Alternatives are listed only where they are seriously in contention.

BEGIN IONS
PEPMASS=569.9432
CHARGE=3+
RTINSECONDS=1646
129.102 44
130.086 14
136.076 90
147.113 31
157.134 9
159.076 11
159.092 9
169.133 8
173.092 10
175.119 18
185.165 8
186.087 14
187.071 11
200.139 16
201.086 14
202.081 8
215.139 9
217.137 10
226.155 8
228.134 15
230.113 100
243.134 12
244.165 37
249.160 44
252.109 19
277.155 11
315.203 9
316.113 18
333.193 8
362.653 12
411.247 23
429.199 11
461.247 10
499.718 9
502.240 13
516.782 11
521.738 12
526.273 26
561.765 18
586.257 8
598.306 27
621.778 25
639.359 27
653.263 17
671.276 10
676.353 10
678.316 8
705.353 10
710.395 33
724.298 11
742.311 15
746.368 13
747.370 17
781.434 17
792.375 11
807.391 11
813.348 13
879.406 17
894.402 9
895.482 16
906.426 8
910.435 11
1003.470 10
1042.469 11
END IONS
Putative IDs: {"GH(cam)SSSASAANAAIDHVR": "55%", "(cam)-GHSSSASAANAAIDHVR": "15%"}
Localization is not certain.
Observed mass: 1706.808 Da
Fragment ions under the best match: 175.119 y1+, 411.247 y3+, 526.273 y4+, 639.359 y5+, 710.395 y6+, 781.434 y7+, 895.482 y8+, 252.109 b2+, 671.276 b7+, 742.311 b8+, 813.348 b9+, 499.718 b11++, 653.263 b7-H2O+, 724.298 b8-H2O+, 362.653 b8-H2O++, 230.113 internal ASA

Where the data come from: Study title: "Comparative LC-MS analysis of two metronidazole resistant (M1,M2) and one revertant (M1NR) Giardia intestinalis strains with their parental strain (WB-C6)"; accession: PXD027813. This sample is of Giardia lamblia ATCC 50803 origin. The sample: material: trophozoite cells; medium: TYI-S-33; strain: WB-C6; genotype: parental, metronidazole sensitive. Digestion protease: trypsin. Measured on Q Exactive Plus (HCD).